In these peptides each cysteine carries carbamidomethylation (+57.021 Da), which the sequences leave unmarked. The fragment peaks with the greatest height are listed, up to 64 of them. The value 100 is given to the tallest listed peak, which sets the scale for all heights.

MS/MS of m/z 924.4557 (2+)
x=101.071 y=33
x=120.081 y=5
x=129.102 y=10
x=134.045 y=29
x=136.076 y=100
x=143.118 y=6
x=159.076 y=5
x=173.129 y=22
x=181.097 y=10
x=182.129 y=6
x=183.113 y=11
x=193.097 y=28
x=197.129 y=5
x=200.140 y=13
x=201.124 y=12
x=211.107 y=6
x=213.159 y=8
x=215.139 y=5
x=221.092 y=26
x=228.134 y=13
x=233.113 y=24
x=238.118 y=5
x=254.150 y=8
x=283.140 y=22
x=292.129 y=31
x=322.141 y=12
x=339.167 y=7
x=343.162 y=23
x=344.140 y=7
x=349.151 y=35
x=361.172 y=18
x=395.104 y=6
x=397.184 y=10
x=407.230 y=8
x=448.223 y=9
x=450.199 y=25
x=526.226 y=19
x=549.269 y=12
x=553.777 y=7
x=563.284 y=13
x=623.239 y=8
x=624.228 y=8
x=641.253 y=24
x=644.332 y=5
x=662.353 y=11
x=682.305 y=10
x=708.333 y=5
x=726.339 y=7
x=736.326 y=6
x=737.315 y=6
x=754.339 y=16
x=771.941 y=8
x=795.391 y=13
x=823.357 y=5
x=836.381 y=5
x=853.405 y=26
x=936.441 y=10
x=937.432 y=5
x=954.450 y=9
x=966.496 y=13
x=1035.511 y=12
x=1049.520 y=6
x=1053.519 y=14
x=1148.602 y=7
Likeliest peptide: SLPGQNEDLVLTGYQVD
How sure: 0.99
PTMs: none
Share of listed intensity explained: 59%
Backbone bonds with an ion: 8 of 16
Source protein: Cystatin-A (CSTA, P01040)
Neutral mass: 1846.897 Da
Peptide ends: one end was not made by the enzyme
Order taken from the database: S1-L2, P3-E7, D8-L9, T12-Y14
Assignments:
x=101.071 y=33 "imm. Q"
x=120.081 y=5 "?"
x=129.102 y=10 "?"
x=134.045 y=29 "y(1)"
x=136.076 y=100 "imm. Y"
x=143.118 y=6 "?"
x=159.076 y=5 "?"
x=173.129 y=22 "a(2)"
x=181.097 y=10 "?"
x=182.129 y=6 "?"
x=183.113 y=11 "b(2)-H2O"
x=193.097 y=28 "?"
x=197.129 y=5 "?"
x=200.140 y=13 "?"
x=201.124 y=12 "b(2)"
x=211.107 y=6 "?"
x=213.159 y=8 "?"
x=215.139 y=5 "?"
x=221.092 y=26 "?"
x=228.134 y=13 "?"
x=233.113 y=24 "y(2)"
x=238.118 y=5 "?"
x=254.150 y=8 "?"
x=283.140 y=22 "PGQ internal"
x=292.129 y=31 "?"
x=322.141 y=12 "TGY internal"
x=339.167 y=7 "?"
x=343.162 y=23 "y(3)-H2O"
x=344.140 y=7 "?"
x=349.151 y=35 "GYQ internal"
x=361.172 y=18 "y(3)"
x=395.104 y=6 "?"
x=397.184 y=10 "PGQN internal"
x=407.230 y=8 "?"
x=448.223 y=9 "GYQV internal"
x=450.199 y=25 "TGYQ internal"
x=526.226 y=19 "PGQNE internal"
x=549.269 y=12 "?"
x=553.777 y=7 "?"
x=563.284 y=13 "?"
x=623.239 y=8 "?"
x=624.228 y=8 "?"
x=641.253 y=24 "PGQNED internal"
x=644.332 y=5 "?"
x=662.353 y=11 "?"
x=682.305 y=10 "y(6)"
x=708.333 y=5 "b(7)-H2O"
x=726.339 y=7 "b(7)"
x=736.326 y=6 "?"
x=737.315 y=6 "?"
x=754.339 y=16 "?"
x=771.941 y=8 "?"
x=795.391 y=13 "y(7)"
x=823.357 y=5 "b(8)-H2O"
x=836.381 y=5 "?"
x=853.405 y=26 "?"
x=936.441 y=10 "b(9)-H2O"
x=937.432 y=5 "b(9)-NH3"
x=954.450 y=9 "b(9)"
x=966.496 y=13 "?"
x=1035.511 y=12 "b(10)-H2O"
x=1049.520 y=6 "?"
x=1053.519 y=14 "b(10)"
x=1148.602 y=7 "b(11)-H2O"

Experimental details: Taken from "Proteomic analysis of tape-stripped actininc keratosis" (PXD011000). This sample is of Homo sapiens origin. Protease: trypsin. Spectra were acquired by HCD fragmentation; the instrument was Q Exactive.